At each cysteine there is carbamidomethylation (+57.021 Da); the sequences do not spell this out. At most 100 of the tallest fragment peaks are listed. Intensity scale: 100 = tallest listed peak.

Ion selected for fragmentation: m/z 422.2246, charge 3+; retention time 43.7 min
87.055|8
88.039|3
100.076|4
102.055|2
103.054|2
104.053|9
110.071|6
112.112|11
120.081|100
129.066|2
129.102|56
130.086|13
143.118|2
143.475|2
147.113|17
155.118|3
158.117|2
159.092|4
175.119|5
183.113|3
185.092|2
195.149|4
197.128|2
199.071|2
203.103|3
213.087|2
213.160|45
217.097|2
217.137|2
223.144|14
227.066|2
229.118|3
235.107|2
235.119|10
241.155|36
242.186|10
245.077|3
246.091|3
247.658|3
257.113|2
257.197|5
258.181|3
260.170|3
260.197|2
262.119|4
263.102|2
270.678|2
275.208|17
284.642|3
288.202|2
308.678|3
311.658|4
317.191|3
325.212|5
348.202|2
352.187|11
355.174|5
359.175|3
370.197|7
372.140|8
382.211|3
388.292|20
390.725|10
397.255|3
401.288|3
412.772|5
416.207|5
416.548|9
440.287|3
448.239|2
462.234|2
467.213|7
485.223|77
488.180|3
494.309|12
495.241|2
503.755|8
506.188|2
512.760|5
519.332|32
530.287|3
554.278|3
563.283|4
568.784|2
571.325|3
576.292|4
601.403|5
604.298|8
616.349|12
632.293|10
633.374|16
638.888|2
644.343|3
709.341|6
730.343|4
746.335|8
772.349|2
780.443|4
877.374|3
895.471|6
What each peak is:
147.113: y1 +K
275.208: y2 +K
388.292: y3 +L
519.332: y4 +M
260.170: y4^2
633.374: y5 +N
317.191: y5^2
780.443: y6 +F
390.725: y6^2
895.471: y7 +D
448.239: y7^2
512.760: y8^2 +E
563.283: y9^2 +T
241.155: b2 +(+26)-IT
370.197: b3 +E
485.223: b4 +D
632.293: b5 +F
746.335: b6 +N
877.374: b7 +M
129.102: y1-H2O
130.086: y1-NH3
257.197: y2-H2O
258.181: y2-NH3
616.349: y5-NH3
308.678: y5-NH3^2
382.211: y6-NH3^2
503.755: y8-H2O^2
554.278: y9-H2O^2
223.144: b2-H2O
352.187: b3-H2O
467.213: b4-H2O
112.112: a1
213.160: a2
604.298: a5
416.548: p-NH3^3
227.066: int(ED-H2O)
235.107: int(DF-CO)
242.186: int(LK)
245.077: int(ED)
246.091: int(NM)
262.119: int(FN)
263.102: int(DF)
359.175: int(NML)
506.188: int(EDFN)
87.055: immonium N
88.039: immonium D
102.055: immonium E
104.053: immonium M
120.081: immonium F
Match: (+26)-ITEDFNMLKK
Estimated confidence: very likely
PTMs: an acetaldehyde adduct on the N-terminus
Precursor error: -1.1 ppm
Explained intensity: 78%
Observed mass: 1263.652 Da
Order not shown by the fragments: none

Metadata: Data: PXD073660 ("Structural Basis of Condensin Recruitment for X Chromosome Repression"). Sample: Caenorhabditis elegans. Experimental condition: treatment: BS3 cross-linking; dose: 0.5 mM BS3; extract: in-gel trypsin digest of cross-linked bands. Proteins were cut into peptides with trypsin. The instrument in this experiment was Orbitrap Ascend.